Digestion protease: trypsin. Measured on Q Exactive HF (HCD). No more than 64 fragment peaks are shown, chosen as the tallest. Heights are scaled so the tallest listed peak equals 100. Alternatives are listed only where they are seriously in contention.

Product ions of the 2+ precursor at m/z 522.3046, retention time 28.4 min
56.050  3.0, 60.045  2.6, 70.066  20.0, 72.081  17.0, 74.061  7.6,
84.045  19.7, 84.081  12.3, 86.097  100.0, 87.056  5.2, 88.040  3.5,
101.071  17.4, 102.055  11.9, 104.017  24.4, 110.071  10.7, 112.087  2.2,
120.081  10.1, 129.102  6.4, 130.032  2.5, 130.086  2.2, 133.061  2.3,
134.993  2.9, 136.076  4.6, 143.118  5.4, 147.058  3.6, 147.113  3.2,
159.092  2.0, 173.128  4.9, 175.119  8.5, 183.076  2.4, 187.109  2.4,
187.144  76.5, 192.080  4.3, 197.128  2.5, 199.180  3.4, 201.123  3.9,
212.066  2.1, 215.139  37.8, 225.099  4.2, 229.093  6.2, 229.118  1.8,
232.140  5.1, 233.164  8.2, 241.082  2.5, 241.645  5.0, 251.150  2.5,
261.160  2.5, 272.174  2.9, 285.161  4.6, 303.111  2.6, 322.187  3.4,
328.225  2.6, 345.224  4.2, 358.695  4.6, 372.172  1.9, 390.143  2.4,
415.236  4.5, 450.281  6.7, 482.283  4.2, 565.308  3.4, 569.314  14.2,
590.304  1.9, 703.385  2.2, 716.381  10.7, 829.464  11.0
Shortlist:
1. TILEQNLGR | 90%
PTMs: none
Formula: C44H78N14O15
Theoretical neutral mass: 1042.5771 Da
Precursor mass error: +16.8 ppm
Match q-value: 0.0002
Precursor neutral mass: 1042.595 Da
Stretches of unproven order: T1-I2, E4-N6
Matched peaks: 74.061 (a1); 84.045 (immonium E-18); 86.097 (immonium L/I); 87.056 (immonium N); 101.071 (immonium Q); 102.055 (immonium E); 112.087 (immonium R-17); 175.119 (y1); 187.144 (a2); 197.128 (b2-18); 215.139 (b2); 232.140 (y2); 328.225 (b3); 345.224 (y3); 358.695 (y6^2+); 415.236 (y7^2+); 716.381 (y6); 829.464 (y7)